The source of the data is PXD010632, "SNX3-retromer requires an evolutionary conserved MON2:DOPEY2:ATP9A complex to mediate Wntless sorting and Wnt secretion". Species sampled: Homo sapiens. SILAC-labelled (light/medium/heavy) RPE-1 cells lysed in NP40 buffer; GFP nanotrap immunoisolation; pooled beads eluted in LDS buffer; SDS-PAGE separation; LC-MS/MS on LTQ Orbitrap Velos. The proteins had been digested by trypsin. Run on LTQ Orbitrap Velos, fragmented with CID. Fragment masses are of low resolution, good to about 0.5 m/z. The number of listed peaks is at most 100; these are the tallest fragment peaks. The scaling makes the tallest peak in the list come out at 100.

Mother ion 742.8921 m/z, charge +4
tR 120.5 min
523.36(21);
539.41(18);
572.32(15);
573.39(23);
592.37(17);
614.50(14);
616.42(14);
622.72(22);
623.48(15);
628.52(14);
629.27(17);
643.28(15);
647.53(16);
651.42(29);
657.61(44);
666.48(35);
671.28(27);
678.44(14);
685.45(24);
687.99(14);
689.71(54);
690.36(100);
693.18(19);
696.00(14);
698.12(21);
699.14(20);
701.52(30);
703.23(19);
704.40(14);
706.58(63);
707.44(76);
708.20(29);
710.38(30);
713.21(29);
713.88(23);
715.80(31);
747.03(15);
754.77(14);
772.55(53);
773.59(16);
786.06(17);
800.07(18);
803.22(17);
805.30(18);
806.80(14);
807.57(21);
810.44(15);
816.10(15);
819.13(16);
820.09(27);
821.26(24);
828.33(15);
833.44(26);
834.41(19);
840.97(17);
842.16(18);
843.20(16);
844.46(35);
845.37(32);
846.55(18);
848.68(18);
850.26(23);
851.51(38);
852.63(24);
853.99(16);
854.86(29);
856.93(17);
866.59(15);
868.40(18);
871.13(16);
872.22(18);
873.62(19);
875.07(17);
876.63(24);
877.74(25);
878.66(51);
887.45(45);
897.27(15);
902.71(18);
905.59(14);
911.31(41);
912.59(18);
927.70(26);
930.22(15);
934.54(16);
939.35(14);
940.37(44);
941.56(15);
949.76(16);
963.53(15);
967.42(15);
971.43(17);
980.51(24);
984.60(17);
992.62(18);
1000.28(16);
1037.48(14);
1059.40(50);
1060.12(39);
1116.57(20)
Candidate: SHLK(+4)EIQSAFVSVLSENDELSQDVASK(+4)
Match confidence: near certain
PTMs: a SILAC label on K4 and a SILAC label on K27
Theoretical neutral mass: 2967.5277 Da
Error: +3.9 ppm
Bond coverage: 10 of 26
Stretches of unproven order: S1-F10, V11-S12, S15-D18, L20-S21, D23-A25
Peak identities: y5 523.36 | y6 651.42 | b12 2+ 666.48 | b13 2+ 715.80 | b14 2+ 772.55 | y8 851.51 | y8 isotope 852.63 | b25 3+ 911.31 | y17 2+ 912.59 | b26 3+ 940.37 | y9 980.51 | b19 2+ 1059.40